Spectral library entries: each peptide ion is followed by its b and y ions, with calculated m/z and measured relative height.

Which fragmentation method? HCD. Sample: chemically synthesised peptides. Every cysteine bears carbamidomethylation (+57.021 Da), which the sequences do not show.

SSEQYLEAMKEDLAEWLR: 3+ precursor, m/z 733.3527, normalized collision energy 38
m_z=175.071, h=17, ion=b2;
m_z=175.119, h=58, ion=y1;
m_z=474.282, h=28, ion=y3;
m_z=580.309, h=21, ion=y9++;
m_z=603.325, h=29, ion=y4;
m_z=645.829, h=14, ion=y10++;
m_z=674.362, h=45, ion=y5;
m_z=681.348, h=13, ion=y11++;
m_z=787.446, h=63, ion=y6;
m_z=802.411, h=14, ion=y13++;
m_z=902.473, h=57, ion=y7;
m_z=1031.516, h=100, ion=y8;
m_z=1159.611, h=44, ion=y9;
m_z=1290.651, h=34, ion=y10;
m_z=1361.688, h=32, ion=y11;
m_z=1490.731, h=14, ion=y12

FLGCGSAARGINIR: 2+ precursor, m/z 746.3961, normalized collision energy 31
m_z=175.119, h=100, ion=y1;
m_z=261.160, h=36, ion=b2;
m_z=288.203, h=13, ion=y2;
m_z=318.181, h=16, ion=b3;
m_z=400.248, h=4, ion=y7++;
m_z=402.246, h=10, ion=y3;
m_z=435.767, h=3, ion=y8++;
m_z=478.212, h=7, ion=b4;
m_z=507.794, h=12, ion=y10++;
m_z=515.330, h=4, ion=y4;
m_z=535.233, h=3, ion=b5;
m_z=572.352, h=38, ion=y5;
m_z=587.809, h=7, ion=y11++;
m_z=602.798, h=11, ion=b12++;
m_z=616.320, h=22, ion=y12++;
m_z=622.265, h=3, ion=b6;
m_z=672.862, h=8, ion=y13++;
m_z=920.441, h=15, ion=b9;
m_z=1014.580, h=3, ion=y10;
m_z=1090.546, h=7, ion=b11;
m_z=1204.589, h=16, ion=b12;
m_z=1231.632, h=4, ion=y12;
m_z=1317.673, h=25, ion=b13

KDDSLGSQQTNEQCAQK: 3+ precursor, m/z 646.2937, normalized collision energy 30
m_z=147.113, h=44, ion=y1;
m_z=244.129, h=12, ion=b2;
m_z=275.171, h=40, ion=y2;
m_z=346.208, h=24, ion=y3;
m_z=359.156, h=13, ion=b3;
m_z=506.239, h=65, ion=y4;
m_z=530.749, h=30, ion=b10++;
m_z=553.748, h=18, ion=y9++;
m_z=559.272, h=52, ion=b5;
m_z=616.294, h=59, ion=b6;
m_z=634.298, h=57, ion=y5;
m_z=652.292, h=19, ion=b12++;
m_z=703.326, h=36, ion=b7;
m_z=763.340, h=60, ion=y6;
m_z=831.384, h=58, ion=b8;
m_z=877.383, h=100, ion=y7;
m_z=959.443, h=31, ion=b9;
m_z=978.431, h=74, ion=y8;
m_z=1106.490, h=15, ion=y9

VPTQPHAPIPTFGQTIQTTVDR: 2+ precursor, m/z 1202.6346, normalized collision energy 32
m_z=175.119, h=27, ion=y1;
m_z=197.128, h=5, ion=b2;
m_z=290.146, h=3, ion=y2;
m_z=389.214, h=3, ion=y3;
m_z=426.235, h=24, ion=b4;
m_z=490.262, h=5, ion=y4;
m_z=523.287, h=5, ion=b5;
m_z=633.328, h=5, ion=y11++;
m_z=660.346, h=25, ion=b6;
m_z=719.368, h=6, ion=y6;
m_z=731.383, h=60, ion=b7;
m_z=732.378, h=32, ion=y13++;
m_z=828.436, h=5, ion=b8;
m_z=832.452, h=4, ion=y7;
m_z=872.965, h=6, ion=y16++;
m_z=941.520, h=31, ion=b9;
m_z=990.021, h=53, ion=y18++;
m_z=1054.050, h=4, ion=y19++;
m_z=1061.559, h=3, ion=y9;
m_z=1104.574, h=9, ion=y20++;
m_z=1118.580, h=7, ion=y10;
m_z=1153.100, h=9, ion=y21++;
m_z=1366.696, h=3, ion=y12;
m_z=1463.749, h=60, ion=y13;
m_z=1576.833, h=4, ion=y14;
m_z=1673.886, h=100, ion=y15;
m_z=1744.923, h=24, ion=y16;
m_z=1881.982, h=6, ion=y17;
m_z=1979.035, h=9, ion=y18

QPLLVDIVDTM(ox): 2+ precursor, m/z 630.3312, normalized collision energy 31
m_z=166.053, h=100, ion=y1;
m_z=267.101, h=54, ion=y2;
m_z=382.128, h=17, ion=y3;
m_z=452.287, h=7, ion=b4;
m_z=481.196, h=4, ion=y4;
m_z=666.382, h=9, ion=b6;
m_z=779.466, h=15, ion=b7;
m_z=878.535, h=10, ion=b8;
m_z=1094.609, h=4, ion=b10

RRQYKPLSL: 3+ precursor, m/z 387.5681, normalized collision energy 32
m_z=132.102, h=59, ion=y1;
m_z=157.108, h=7, ion=b2++;
m_z=219.134, h=49, ion=y2;
m_z=221.138, h=7, ion=b3++;
m_z=302.669, h=12, ion=b4++;
m_z=313.210, h=4, ion=b2;
m_z=366.717, h=100, ion=b5++;
m_z=415.243, h=24, ion=b6++;
m_z=441.268, h=3, ion=b3;
m_z=471.785, h=53, ion=b7++;
m_z=515.301, h=25, ion=b8++;
m_z=604.331, h=22, ion=b4;
m_z=732.426, h=9, ion=b5;
m_z=829.479, h=4, ion=b6

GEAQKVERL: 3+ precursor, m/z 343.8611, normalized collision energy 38
m_z=132.102, h=5, ion=y1;
m_z=187.071, h=15, ion=b2;
m_z=288.203, h=29, ion=y2;
m_z=322.708, h=4, ion=y5++;
m_z=417.246, h=48, ion=y3;
m_z=516.314, h=100, ion=y4;
m_z=644.409, h=56, ion=y5;
m_z=772.468, h=3, ion=y6

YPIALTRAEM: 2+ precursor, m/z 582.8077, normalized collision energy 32
m_z=150.058, h=37, ion=y1;
m_z=261.123, h=22, ion=b2;
m_z=374.207, h=4, ion=b3;
m_z=445.245, h=5, ion=b4;
m_z=501.276, h=26, ion=y9++;
m_z=506.239, h=4, ion=y4;
m_z=607.287, h=19, ion=y5;
m_z=720.371, h=28, ion=y6;
m_z=791.408, h=100, ion=y7;
m_z=904.492, h=55, ion=y8;
m_z=1001.545, h=13, ion=y9